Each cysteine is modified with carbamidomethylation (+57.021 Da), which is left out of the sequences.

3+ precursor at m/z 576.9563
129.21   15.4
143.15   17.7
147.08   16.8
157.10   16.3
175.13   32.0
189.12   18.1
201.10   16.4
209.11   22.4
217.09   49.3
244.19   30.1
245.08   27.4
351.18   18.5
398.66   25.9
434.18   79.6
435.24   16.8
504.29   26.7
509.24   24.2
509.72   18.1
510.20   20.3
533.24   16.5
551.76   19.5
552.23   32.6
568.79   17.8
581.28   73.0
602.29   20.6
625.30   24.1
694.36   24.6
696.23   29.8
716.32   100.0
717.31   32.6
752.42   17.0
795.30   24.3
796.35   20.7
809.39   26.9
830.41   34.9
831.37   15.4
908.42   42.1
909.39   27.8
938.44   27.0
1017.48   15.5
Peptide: EPGLEHKEDLFTASR
Chance of being right: 99%
Other possibilities: -
Modifications: none | Molecular formula: C75H117N21O26 | Monoisotopic mass: 1727.8479 Da | Mass error: -0.5 ppm | Explained intensity: 33% | Protein: Dihydroorotase, multifunctional complex type (Tery_2177, Q113B6) | Observed mass: 1727.847 Da | Order not shown by the fragments: E1-E5, H6-K7, T12-S14
Assignments: y(1)-H2O (157.10); y(1) (175.13); b(2)-H2O (209.11); y(4) (434.18); y(4) 13C (435.24); b(9)-H2O++ or b(5)-NH3 (509.24); y(5) (581.28); y(10)++ (602.29); y(6) (694.36); y(7) (809.39); y(8) (938.44); b(9)-H2O (1017.48)

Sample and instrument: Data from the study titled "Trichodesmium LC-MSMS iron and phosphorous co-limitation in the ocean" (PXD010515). Source species: Trichodesmium erythraeum IMS101. Conditions of this sample: strain: IMS101. Digest: trypsin. Instrument used: Orbitrap Fusion. Fragment m/z values are accurate only to about 0.5.